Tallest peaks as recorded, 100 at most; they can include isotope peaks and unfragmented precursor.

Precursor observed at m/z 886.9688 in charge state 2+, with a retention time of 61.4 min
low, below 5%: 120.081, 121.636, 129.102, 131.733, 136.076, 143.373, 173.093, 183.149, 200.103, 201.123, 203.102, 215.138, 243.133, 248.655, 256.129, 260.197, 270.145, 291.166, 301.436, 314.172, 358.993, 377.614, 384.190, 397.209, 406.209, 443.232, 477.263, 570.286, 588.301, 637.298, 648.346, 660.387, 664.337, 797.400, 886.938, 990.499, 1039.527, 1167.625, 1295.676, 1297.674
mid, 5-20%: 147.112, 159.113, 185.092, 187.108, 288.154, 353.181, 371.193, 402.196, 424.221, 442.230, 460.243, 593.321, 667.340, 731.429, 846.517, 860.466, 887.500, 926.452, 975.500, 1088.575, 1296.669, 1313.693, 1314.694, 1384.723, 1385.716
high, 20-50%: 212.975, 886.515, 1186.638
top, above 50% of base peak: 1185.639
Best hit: SVTTAQPLDEASLAELK
Assignment confidence: high
Molecular formula: C76H129N19O29
Calculated monoisotopic mass: 1771.9204 Da
Matched intensity: 66%
Backbone bonds with an ion: 12 of 16
Source protein: ATP synthase peripheral stalk subunit OSCP, mitochondrial (atp5po, Q6DRD1)
Protein positions: 139-155
Protein's organism: Danio rerio
Stretches of unproven order: S1-V2, S12-E15
Interpreted peaks: 129.102 y1-H2O+, 147.112 y1+, 159.113 a2+, 173.093 internal TA, 185.092 internal TT-H2O, 187.108 b2+, 200.103 internal AQ, 201.123 internal VT, 203.102 internal TT, 215.138 internal EL-CO, 243.133 internal EL, 260.197 y2+, 270.145 b3-H2O+, 288.154 b3+, 314.172 internal LAE, 371.193 b4-H2O+, 402.196 internal TTAQ, 442.230 b5-H2O+, 443.232 b5-H2O+ 13C, 460.243 b5+, 570.286 b6-H2O+, 588.301 b6+, 593.321 y11++, 648.346 y12-H2O++, 660.387 y6+, 667.340 b7-H2O+, 731.429 y7+, 860.466 y8+, 975.500 y9+, 1088.575 y10+, 1167.625 y11-H2O+, 1185.639 y11+, 1186.638 y11+ 13C, 1295.676 y12-H2O+, 1296.669 y12-NH3+, 1297.674 y12-NH3+ 13C, 1313.693 y12+, 1314.694 y12+ 13C, 1384.723 y13+, 1385.716 y13+ 13C

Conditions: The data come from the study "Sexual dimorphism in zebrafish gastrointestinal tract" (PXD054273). Sample origin: Danio rerio. Sample conditions: material: gastrointestinal tract. Protein digestion was performed with trypsin. MS instrument: Q Exactive HF | fragmentation: HCD.